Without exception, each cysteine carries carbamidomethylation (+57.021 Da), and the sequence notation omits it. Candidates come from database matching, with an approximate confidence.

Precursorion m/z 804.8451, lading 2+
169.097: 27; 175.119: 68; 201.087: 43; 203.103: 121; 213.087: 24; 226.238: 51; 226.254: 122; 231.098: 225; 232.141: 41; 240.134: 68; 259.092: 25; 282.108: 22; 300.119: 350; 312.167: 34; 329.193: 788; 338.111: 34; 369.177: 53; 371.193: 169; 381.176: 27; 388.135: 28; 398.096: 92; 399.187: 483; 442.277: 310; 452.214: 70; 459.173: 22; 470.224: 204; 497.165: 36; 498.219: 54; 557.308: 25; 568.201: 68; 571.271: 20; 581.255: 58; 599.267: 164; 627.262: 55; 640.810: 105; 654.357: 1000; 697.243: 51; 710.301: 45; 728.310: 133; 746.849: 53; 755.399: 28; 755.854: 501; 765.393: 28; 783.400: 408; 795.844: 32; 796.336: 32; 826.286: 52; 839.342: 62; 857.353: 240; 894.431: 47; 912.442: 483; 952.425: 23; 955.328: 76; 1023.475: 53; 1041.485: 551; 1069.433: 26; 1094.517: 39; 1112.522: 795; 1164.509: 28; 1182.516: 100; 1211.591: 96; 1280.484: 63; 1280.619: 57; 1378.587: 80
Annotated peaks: y1 = 175.119, internal AE = 201.087, a2 = 203.103, b2-H2O = 213.087, b2 = 231.098, y2 = 232.141, internal EE = 259.092, b3-H3PO4 = 300.119, y3-NH3 = 312.167, y3 = 329.193, internal S[+79.9663]VA = 338.111, internal EEE = 388.135, b3 = 398.096, b4-H3PO4 = 399.187, y4 = 442.277, internal AEEE = 459.173, b5-H3PO4 = 470.224, b4 = 497.165, y5 = 557.308, b5 = 568.201, b6-H3PO4 = 599.267, y12-H3PO4^2 = 640.810, y6 = 654.357, b6 = 697.243, b7-H3PO4 = 728.310, p-H3PO4^2 = 755.854, y7-H2O = 765.393, y7 = 783.400, p-H2O^2 = 795.844, p-NH3^2 = 796.336, b7 = 826.286, b8-H3PO4 = 857.353, y8-H2O = 894.431, y8 = 912.442, b8 = 955.328, y9-H2O = 1023.475, y9 = 1041.485, b10-H3PO4 = 1069.433, y10-H2O = 1094.517, y10 = 1112.522, b11-H3PO4 = 1182.516, y11 = 1211.591, b11 = 1280.484, y12-H3PO4 = 1280.619, y12 = 1378.587
Interpretation: TES[+79.9663]VAEEEPDLPGR
Match confidence: confident
PTMs: phosphorylation on S3
Formula: C63H102N17O30P
Calculated monoisotopic mass: 1607.6716 Da
Matched intensity: 89%
Backbone bonds with an ion: 12 of 13
Measured neutral mass: 1607.676 Da

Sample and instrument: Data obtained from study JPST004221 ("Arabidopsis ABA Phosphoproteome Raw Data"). The sample originates from Arabidopsis thaliana. The sample: strain: Col-0; genotype: wild type; material: root; treatment: abscisic acid (ABA); dose: 50 µM; time: 0 min; extract: phosphopeptide enrichment (HAMMOC). The peptides result from digestion with trypsin. Recorded with HCD fragmentation (instrument: Q Exactive).